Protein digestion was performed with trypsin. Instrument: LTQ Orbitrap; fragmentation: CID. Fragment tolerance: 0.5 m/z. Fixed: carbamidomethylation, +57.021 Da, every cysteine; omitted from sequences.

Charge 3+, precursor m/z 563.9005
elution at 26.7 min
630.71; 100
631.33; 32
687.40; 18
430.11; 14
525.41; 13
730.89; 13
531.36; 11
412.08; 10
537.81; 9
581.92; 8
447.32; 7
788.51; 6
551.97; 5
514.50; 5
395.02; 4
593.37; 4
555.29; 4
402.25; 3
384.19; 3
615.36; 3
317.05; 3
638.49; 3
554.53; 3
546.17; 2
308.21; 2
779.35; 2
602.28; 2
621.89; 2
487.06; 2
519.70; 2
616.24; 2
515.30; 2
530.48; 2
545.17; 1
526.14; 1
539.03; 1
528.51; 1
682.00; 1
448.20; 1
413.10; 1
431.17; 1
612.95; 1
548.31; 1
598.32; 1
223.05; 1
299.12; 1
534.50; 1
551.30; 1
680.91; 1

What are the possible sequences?
GGDSIGET(+79.97)PT(+79.97)PGASKR
Posterior probability: 95%
Alternative assignments: none

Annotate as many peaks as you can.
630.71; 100 y11++
631.33; 32 unknown
687.40; 18 y12++
430.11; 14 b5
525.41; 13 unknown
730.89; 13 y13++
531.36; 11 p-H3PO4+++
412.08; 10 b5-H2O
537.81; 9 y9++ or b11-H3PO4++
581.92; 8 y11-H3PO4++
447.32; 7 y8++
788.51; 6 y14++
551.97; 5 unknown
514.50; 5 unknown
395.02; 4 unknown
593.37; 4 unknown
555.29; 4 unknown
402.25; 3 unknown
384.19; 3 unknown
615.36; 3 unknown
317.05; 3 b4
638.49; 3 y12-H3PO4++
554.53; 3 unknown
546.17; 2 unknown
308.21; 2 y6++
779.35; 2 unknown
602.28; 2 unknown
621.89; 2 unknown
487.06; 2 unknown
519.70; 2 unknown
616.24; 2 unknown
515.30; 2 unknown
530.48; 2 unknown
545.17; 1 unknown
526.14; 1 unknown
539.03; 1 unknown
528.51; 1 unknown
682.00; 1 unknown
448.20; 1 unknown
413.10; 1 b5-H2O isotope
431.17; 1 b5 isotope
612.95; 1 unknown
548.31; 1 unknown
598.32; 1 unknown
223.05; 1 unknown
299.12; 1 unknown
534.50; 1 unknown
551.30; 1 unknown
680.91; 1 unknown

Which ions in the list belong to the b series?
b4 and b5.

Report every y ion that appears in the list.
y6, y8, y11, y12, y13 and y14.